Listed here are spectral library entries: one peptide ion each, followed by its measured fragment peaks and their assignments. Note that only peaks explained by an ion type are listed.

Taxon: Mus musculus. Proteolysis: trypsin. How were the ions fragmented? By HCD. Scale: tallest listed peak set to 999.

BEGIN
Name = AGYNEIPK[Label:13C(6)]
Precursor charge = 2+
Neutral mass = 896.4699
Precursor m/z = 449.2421
#mass Height label
101.071 105 a2
102.055 19 immonium E
129.066 141 b2
135.122 191 y1-H2O
136.076 892 immonium Y
136.106 52 y1-NH3
153.133 136 y1
193.097 130 int(GY-CO)
216.097 14 int(NE-CO)
221.092 35 int(GY)
226.082 30 int(NE-H2O)
232.175 151 y2-H2O
233.159 14 y2-NH3
244.093 159 int(NE)
250.185 999 y2
278.113 81 int(YN)
292.129 17 b3
335.135 31 int(GYN)
339.166 19 int(NEI-H2O)
357.177 71 int(NEI)
363.269 72 y3
385.213 20 y6++
389.145 16 b4-NH3
407.156 119 int(YNE)
464.177 114 int(GYNE)
474.301 28 y4-H2O
492.313 47 y4
518.188 21 b5-NH3
520.239 18 int(YNEI)
535.214 33 b5
589.329 40 y5-NH3
606.355 196 y5
769.419 80 y6
809.413 15 y7-NH3
826.440 126 y7
END
Confidence in the match: 99%

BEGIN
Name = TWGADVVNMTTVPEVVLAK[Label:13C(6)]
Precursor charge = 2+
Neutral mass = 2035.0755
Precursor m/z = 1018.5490
#mass Height label
102.055 170 immonium E
104.053 168 immonium M
135.122 409 y1-H2O
159.091 650 immonium W
244.092 303 int(GAD)
260.139 281 a2
286.139 189 int(ADV)
288.134 320 b2
326.170 339 int(VPE)
337.253 208 y3
343.161 230 int(GADV)
345.155 288 b3
425.239 195 int(VPEV)
430.172 204 int(WGAD)
436.322 214 y4
513.208 188 b5-H2O
531.218 228 b5
612.274 273 b6-H2O
761.484 999 y7
860.554 152 y8
961.600 201 y9
1062.646 249 y10
1307.742 348 y12
1406.796 192 y13
END
Confidence in the match: 99%

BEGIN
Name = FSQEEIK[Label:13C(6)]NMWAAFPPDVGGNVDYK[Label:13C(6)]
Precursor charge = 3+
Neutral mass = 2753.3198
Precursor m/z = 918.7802
#mass Height label
101.071 160 immonium Q
102.055 60 immonium E
104.053 60 immonium M
120.081 691 immonium F
135.122 397 y1-H2O
136.075 330 immonium Y
136.106 77 y1-NH3
153.133 168 y1
159.091 489 immonium W
213.087 117 int(PD)
215.139 145 int(EI-CO)
216.098 81 int(SQ)
217.133 71 int(FP-CO)
235.107 45 b2
243.134 47 int(EI)
245.129 49 int(FP)
258.108 46 int(QE)
258.124 48 int(WA)
298.186 48 y2-H2O
310.139 114 int(PPD)
316.195 475 y2
329.161 47 int(WAA)
387.149 49 int(QEE)
409.207 95 int(PPDV)
431.224 65 y3
492.210 52 b4
535.265 153 y10++
583.792 999 y11++
621.250 94 b5
685.828 104 b11++
701.357 59 y6
734.333 105 b6
758.376 153 y7
857.442 151 y8
972.466 102 y9
1069.522 322 y10
1113.532 68 b9
1148.560 54 y11-H2O
1166.576 625 y11
END
Confidence in the match: 99%

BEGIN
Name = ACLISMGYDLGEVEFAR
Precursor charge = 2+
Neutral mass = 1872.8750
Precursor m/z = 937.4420
#mass Height label
102.055 93 immonium E
104.053 104 immonium M
120.081 290 immonium F
136.075 200 immonium Y
173.128 99 int(IS-CO)
175.118 302 y1
183.113 99 int(IS-H2O)
199.180 167 int(LI-CO)
201.123 313 int(IS)
227.175 118 int(LI)
229.118 152 int(DL)
246.155 93 y2
286.139 100 int(DLG)
288.137 999 b3
300.155 143 int(LGE)
373.226 122 a4
393.223 268 y3
401.222 118 b4
470.241 117 b5-H2O
522.265 172 y4
621.333 238 y5
750.378 92 y6
807.397 599 y7
920.482 657 y8
1035.508 457 y9
1198.572 308 y10
1255.593 914 y11
1386.629 378 y12
1473.664 804 y13
END
Confidence in the match: 99%